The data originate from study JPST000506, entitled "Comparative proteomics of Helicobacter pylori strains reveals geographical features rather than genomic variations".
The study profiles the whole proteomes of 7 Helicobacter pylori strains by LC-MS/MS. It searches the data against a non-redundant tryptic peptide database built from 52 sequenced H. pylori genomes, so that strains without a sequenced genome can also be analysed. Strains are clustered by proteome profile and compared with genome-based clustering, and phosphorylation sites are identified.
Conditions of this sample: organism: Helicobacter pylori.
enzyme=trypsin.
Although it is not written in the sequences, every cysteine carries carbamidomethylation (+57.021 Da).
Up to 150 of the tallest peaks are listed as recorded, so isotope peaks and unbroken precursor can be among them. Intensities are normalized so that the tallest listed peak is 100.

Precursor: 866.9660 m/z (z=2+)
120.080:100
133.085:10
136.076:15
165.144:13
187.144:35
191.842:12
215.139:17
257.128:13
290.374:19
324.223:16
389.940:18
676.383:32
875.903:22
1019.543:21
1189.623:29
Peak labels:
187.144: a2
215.139: b2
676.383: y6
1019.543: y9
1189.623: y11
Peptide: TLESLGLEVDTTIVDK (good)
Mods: none
Calculated mass: 1731.9142 Da
Error: +1.9 ppm
Share of listed intensity explained: 36%
Bond coverage: 4 of 15
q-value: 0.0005